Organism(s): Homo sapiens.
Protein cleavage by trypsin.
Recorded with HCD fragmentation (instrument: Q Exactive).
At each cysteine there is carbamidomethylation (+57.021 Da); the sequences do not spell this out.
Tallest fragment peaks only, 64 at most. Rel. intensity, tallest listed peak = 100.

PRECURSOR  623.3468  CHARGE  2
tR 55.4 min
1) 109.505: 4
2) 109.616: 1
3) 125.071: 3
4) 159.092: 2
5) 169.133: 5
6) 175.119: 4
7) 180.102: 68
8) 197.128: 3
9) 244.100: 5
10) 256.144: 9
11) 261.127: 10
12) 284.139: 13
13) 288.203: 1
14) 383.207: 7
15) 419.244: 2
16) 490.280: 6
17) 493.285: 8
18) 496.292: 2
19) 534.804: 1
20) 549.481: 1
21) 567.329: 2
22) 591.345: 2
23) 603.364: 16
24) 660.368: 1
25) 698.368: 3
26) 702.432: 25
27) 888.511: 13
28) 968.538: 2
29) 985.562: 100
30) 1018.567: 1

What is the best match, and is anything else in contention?
LM(ox)PWVLAMIR - 99%

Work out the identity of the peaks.
* 159.092 = imm. W
* 175.119 = y1+
* 197.128 = b2-CH4SO+
* 256.144 = internal-PW-CO
* 261.127 = b2+
* 284.139 = internal-PW
* 288.203 = y2+
* 383.207 = internal-PWV
* 419.244 = y3+
* 490.280 = y4+
* 493.285 = y8++
* 496.292 = internal-PWVL
* 567.329 = internal-PWVLA
* 591.345 = precursor-CH4SO++
* 603.364 = y5+
* 698.368 = internal-PWVLAM
* 702.432 = y6+
* 888.511 = y7+
* 968.538 = y8-NH3+
* 985.562 = y8+